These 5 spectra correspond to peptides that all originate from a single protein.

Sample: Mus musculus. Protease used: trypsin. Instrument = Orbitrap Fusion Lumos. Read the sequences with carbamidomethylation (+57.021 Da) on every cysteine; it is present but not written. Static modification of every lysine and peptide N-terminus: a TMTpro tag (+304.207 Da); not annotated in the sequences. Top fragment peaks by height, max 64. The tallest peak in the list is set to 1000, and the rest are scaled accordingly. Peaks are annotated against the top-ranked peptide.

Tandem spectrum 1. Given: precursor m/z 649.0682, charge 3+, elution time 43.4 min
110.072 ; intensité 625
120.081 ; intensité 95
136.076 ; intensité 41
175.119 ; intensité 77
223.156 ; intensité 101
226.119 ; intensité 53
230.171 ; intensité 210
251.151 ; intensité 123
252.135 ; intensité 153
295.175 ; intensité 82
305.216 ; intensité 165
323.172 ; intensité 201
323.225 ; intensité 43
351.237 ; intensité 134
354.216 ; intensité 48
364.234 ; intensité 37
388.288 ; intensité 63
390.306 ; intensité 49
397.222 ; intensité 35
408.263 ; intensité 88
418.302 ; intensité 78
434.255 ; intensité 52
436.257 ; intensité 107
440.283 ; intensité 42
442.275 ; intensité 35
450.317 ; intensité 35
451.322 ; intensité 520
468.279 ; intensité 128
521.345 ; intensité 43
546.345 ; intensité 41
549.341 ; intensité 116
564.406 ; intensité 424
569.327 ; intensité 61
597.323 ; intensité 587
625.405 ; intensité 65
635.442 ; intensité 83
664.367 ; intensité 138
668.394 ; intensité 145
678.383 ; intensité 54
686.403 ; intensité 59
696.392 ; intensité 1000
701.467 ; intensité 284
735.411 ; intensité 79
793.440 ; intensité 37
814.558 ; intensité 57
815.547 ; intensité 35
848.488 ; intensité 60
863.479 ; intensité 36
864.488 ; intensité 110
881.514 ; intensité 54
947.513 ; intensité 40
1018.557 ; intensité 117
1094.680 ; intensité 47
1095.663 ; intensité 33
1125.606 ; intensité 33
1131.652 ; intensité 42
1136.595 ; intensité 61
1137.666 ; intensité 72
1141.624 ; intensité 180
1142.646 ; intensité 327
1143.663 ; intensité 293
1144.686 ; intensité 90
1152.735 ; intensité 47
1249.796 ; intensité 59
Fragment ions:
y1	451.322
y2	564.406
y3	701.467
y3(2+)	351.237
y4	814.558
y9	1249.796
y9(2+)	625.405
b1	468.279
b2	597.323
b3	696.392
b4	793.440
b6	947.513
b7	1018.557
b8	1131.652
b3-18	678.383
a1	440.283
a2	569.327
a3	668.394
int LH-28	223.156
int PGA	226.119
int LH	251.151
int PPG	252.135
int PPGA	323.172
int LLH	364.234
int PPGAL	436.257
int PPGALL	549.341
imm H	110.072
imm Y	136.076
intact tag	305.216
Potential peptides:
* YEVPPGALLHLK: confident

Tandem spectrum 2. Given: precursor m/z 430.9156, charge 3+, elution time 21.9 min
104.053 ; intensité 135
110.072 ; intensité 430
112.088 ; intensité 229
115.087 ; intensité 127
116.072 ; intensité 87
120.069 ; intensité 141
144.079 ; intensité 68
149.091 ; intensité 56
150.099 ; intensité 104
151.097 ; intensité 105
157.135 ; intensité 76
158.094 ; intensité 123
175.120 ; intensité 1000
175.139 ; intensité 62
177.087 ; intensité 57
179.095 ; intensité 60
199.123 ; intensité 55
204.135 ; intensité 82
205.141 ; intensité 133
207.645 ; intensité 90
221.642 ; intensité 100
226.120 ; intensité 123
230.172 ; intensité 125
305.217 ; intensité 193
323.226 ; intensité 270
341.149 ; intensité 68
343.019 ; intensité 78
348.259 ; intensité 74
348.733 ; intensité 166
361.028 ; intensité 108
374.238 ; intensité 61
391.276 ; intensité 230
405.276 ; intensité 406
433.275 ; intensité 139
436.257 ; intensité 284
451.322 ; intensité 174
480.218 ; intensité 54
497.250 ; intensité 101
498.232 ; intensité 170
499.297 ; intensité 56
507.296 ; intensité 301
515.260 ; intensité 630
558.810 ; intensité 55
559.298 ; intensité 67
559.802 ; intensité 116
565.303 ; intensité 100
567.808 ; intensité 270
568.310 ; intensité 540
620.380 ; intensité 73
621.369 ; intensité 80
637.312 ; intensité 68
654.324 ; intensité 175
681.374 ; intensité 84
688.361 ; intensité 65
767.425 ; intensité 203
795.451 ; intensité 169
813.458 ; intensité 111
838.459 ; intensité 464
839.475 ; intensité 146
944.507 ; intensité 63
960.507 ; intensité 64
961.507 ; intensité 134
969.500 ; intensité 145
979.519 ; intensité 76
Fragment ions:
y1	175.120
y4	515.260
b1	436.257
b2	507.296
b3	620.380
b7(2+)	558.810
y1-17	158.094
y4-18	497.250
y4-17	498.232
y6-17	767.425
y7-17	838.459
int PQD	341.149
imm M	104.053
imm R-17	112.088
intact tag	305.217
Potential peptides:
* MAIRPQDR: confident

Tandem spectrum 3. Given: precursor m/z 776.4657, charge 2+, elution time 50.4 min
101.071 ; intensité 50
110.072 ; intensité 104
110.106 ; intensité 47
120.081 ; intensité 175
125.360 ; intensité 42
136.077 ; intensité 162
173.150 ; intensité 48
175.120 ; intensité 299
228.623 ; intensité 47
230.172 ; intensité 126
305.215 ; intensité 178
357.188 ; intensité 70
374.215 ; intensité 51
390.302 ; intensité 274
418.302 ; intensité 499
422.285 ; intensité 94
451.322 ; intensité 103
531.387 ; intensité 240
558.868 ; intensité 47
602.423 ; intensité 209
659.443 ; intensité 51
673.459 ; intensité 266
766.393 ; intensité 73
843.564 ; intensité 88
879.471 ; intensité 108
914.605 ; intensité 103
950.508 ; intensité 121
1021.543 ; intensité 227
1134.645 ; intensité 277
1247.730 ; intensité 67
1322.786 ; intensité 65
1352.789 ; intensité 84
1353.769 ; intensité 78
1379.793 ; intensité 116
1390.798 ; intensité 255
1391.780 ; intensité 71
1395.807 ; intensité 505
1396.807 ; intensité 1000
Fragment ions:
y1	175.120
y3	374.215
y7	766.393
y8	879.471
y9	950.508
y10	1021.543
y11	1134.645
b1	418.302
b2	531.387
b3	602.423
b4	673.459
b6	843.564
b7	914.605
y3-17	357.188
a1	390.302
imm Q	101.071
imm Y	136.077
intact tag	305.215
Potential peptides:
* LIAALGAYTAQR: confident

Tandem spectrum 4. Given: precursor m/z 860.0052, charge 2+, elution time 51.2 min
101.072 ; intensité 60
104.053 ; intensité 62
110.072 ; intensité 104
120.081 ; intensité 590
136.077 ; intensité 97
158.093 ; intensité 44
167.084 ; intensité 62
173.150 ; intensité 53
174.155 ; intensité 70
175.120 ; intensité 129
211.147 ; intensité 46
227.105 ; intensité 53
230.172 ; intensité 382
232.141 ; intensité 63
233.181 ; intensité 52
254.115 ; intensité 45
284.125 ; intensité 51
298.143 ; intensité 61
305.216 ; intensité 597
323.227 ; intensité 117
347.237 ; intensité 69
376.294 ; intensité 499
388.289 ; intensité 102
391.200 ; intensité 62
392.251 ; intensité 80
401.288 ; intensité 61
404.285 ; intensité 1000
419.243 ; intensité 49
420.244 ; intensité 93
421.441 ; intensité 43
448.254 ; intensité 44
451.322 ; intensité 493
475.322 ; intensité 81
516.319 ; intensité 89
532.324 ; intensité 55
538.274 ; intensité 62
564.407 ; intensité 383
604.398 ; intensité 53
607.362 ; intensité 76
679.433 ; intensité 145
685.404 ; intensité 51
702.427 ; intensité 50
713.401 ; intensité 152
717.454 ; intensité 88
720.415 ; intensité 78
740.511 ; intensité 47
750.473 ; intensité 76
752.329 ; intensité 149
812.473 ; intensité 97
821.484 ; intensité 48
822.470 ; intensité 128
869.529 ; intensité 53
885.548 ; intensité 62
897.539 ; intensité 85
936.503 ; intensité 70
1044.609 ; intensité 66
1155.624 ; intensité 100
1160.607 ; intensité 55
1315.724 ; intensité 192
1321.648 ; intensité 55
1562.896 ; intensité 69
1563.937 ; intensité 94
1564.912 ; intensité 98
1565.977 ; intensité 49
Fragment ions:
y1	451.322
y2	564.407
y3	679.433
y4	750.473
y5	897.539
y6	1044.609
y9	1315.724
b1	404.285
b5	822.470
a1	376.294
imm F	120.081
intact tag	305.216
Potential peptides:
* VPSSFFADIK: confident

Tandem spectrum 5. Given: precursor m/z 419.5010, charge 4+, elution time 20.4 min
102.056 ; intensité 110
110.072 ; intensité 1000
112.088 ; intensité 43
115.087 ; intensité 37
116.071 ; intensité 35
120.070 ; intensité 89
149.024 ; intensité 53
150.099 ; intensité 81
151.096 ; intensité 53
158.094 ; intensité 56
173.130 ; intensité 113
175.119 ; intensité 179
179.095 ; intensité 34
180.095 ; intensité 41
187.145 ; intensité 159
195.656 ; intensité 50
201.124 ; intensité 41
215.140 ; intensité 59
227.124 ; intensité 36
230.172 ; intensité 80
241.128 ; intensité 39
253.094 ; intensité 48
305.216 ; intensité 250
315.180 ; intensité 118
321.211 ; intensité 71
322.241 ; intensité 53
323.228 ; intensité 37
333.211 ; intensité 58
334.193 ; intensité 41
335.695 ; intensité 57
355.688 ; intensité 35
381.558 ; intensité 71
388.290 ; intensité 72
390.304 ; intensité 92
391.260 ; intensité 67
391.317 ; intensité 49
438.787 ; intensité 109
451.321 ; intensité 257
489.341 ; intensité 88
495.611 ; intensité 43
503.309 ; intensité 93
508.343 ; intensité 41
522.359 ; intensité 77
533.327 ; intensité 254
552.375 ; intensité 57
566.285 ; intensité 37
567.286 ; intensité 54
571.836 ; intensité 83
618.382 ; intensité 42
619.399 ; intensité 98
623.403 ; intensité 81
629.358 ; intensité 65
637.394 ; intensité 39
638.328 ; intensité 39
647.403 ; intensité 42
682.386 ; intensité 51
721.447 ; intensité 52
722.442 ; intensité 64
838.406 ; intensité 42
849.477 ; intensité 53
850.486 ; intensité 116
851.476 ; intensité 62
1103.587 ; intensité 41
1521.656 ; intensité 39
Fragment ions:
y1	451.321
y2	522.359
y3	619.399
y5(2+)	438.787
y6(2+)	503.309
y7(2+)	571.836
y7(3+)	381.558
y8(2+)	629.358
y8(4+)	315.180
b2	533.327
b3(2+)	335.695
a1	390.304
int DH	253.094
imm E	102.056
imm H	110.072
imm R-17	112.088
intact tag	305.216
Potential peptides:
* IDHETRPAK: confident

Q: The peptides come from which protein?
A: Receptor-type tyrosine-protein phosphatase N2 (Ptprn2, P80560).

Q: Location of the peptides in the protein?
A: YEVPPGALLHLK (71-82), IDHETRPAK (172-180), LIAALGAYTAQR (238-249), VPSSFFADIK (525-534), MAIRPQDR (660-667).

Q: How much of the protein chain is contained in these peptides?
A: Of 1001 residues, they cover 51 (5%).